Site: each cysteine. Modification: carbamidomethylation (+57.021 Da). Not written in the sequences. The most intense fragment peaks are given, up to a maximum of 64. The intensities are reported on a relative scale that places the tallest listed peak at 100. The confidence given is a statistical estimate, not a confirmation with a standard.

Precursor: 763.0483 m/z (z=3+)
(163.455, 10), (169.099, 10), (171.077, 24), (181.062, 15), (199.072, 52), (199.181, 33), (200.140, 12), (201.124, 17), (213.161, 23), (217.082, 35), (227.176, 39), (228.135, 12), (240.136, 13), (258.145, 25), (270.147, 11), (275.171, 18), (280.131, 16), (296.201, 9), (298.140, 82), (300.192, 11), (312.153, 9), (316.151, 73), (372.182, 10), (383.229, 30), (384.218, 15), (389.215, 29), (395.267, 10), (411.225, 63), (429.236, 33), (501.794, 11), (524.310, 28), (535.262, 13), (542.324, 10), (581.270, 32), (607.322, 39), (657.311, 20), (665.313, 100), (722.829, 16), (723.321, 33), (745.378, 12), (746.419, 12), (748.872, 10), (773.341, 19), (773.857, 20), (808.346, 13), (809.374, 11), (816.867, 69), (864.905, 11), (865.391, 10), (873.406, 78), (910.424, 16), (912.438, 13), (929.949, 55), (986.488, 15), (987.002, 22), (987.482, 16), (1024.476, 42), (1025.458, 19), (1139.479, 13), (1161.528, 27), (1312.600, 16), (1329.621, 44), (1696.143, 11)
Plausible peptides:
- ESVLLLSTDPAHNTSDAFNQK | 99%
Modified residues: none
Formula: C98H155N27O36
Backbone bonds with an ion: 15 of 20
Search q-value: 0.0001
Neutral mass: 2286.123 Da
Annotated peaks: 169.099: PA internal, 199.072: b2-H2O, 199.181: LL-CO internal, 201.124: LS internal, 213.161: VL internal, 217.082: b2, 227.176: LL internal, 258.145: y2-NH3, 275.171: y2, 298.140: b3-H2O, 300.192: SVL internal, 316.151: b3, 372.182: y3-NH3, 389.215: y3, 411.225: b4-H2O, 429.236: b4, 524.310: b5-H2O, 542.324: b5, 581.270: y10++, 607.322: y5, 665.313: y12++, 722.829: y13++, 773.341: y14++, 808.346: y15-NH3++, 809.374: y7, 816.867: y15++, 864.905: y16-NH3++, 873.406: y16++, 910.424: y8, 929.949: y17++, 986.488: y18++, 1024.476: y9, 1161.528: y10, 1312.600: y12-NH3, 1329.621: y12

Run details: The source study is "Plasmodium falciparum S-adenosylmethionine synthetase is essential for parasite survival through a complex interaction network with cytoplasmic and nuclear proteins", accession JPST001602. Peptides were generated by digestion with trypsin. Acquired with HCD fragmentation.